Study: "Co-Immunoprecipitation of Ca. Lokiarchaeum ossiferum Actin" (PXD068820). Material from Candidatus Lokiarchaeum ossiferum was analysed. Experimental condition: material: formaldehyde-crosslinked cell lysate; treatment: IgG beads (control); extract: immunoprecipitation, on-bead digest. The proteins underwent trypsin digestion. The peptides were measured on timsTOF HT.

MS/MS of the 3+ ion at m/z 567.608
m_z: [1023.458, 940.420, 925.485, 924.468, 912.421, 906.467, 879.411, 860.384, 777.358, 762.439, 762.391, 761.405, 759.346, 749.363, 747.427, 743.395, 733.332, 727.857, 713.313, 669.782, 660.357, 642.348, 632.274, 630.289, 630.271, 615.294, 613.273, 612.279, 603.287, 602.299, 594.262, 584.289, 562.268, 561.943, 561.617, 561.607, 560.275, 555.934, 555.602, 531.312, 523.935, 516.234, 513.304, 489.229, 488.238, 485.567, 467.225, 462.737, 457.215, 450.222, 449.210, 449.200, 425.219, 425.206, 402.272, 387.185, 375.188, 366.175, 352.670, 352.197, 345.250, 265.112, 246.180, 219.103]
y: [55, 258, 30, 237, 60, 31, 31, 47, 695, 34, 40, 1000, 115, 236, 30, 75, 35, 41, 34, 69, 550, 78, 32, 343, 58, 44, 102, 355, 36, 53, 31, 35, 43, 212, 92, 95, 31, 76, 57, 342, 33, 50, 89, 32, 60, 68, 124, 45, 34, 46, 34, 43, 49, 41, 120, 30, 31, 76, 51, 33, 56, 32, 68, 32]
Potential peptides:
  DLHTYFYTEEGVVK [firm]
Modified residues: none | Chemical formula: C79H113N17O25 | Calculated mass: 1699.8094 Da | Matched intensity: 74% | Protein match: Vitamin B12 import ATP-binding protein BtuD (NEF87_000726, A0ABY6HLQ3) | Position in protein: 15-28 | Protein's organism: Candidatus Lokiarchaeum | Observed mass: 1699.802 Da | Residues the ladder does not order: D1-H3, V13-K14
What each peak is: 246.180 is y2; 345.250 is y3; 402.272 is y4; 531.312 is y5; 660.357 is y6; 761.405 is y7; 924.468 is y8; 462.737 is y8^2+; 366.175 is b3; 467.225 is b4; 630.289 is b5; 777.358 is b6; 940.420 is b7; 513.304 is y5-H2O; 642.348 is y6-H2O; 743.395 is y7-H2O; 727.857 is y12-H2O^2+; 449.210 is b4-H2O; 612.279 is b5-H2O; 759.346 is b6-H2O; 1023.458 is b8-H2O; 669.782 is b11-H2O^2+; 749.363 is a6; 912.421 is a7; 561.607 is prec-H2O^3+; 352.197 is internal LHT